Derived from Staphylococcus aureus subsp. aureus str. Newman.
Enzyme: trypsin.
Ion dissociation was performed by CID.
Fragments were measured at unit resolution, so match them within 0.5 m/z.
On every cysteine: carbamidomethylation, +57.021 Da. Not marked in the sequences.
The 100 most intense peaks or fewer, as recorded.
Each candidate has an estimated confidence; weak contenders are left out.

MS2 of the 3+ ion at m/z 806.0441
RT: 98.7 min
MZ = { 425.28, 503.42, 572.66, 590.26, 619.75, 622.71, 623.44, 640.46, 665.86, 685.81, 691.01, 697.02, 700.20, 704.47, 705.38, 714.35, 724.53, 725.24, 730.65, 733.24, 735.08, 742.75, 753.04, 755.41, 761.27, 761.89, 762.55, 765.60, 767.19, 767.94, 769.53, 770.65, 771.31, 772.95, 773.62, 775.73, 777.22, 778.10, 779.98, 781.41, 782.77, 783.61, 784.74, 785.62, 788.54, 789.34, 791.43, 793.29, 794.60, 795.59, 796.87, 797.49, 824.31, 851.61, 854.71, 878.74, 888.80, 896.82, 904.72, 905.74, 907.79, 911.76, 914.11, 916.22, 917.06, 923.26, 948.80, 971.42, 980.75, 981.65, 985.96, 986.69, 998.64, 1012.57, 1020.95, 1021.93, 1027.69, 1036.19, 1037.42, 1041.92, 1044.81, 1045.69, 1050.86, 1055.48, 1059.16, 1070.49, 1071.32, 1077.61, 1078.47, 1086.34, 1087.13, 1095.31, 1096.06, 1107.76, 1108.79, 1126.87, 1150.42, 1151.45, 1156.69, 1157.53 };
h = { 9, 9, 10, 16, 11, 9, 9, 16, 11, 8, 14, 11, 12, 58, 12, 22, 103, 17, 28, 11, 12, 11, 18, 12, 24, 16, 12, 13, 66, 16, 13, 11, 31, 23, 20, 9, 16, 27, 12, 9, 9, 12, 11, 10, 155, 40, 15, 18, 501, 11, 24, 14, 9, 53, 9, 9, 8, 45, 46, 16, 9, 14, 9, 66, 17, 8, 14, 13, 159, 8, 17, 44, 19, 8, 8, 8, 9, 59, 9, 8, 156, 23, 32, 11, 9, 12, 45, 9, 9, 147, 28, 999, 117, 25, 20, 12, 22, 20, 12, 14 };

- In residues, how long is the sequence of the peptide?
  19 amino acid residues.

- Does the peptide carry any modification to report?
  Modifications to report: none.

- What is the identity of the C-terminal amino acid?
  The residue is lysine (K).

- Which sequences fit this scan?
  VQTQEEFFYTFNELHQNNK (prob. 0.99)

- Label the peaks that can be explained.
    704.47 y11^2
  724.53 y17-H2O^3
  778.10 y12^2
  851.61 y13^2
  916.22 y14^2
  980.75 y15^2
  1044.81 y16^2
  1086.34 y17-H2O^2 or y17-NH3^2
  1095.31 y17^2

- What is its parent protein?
  Chromosomal replication initiator protein DnaA (dnaA, A6QD41), residues 228 to 246.

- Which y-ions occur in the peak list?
  y11, y12, y13, y14, y15, y16 and y17.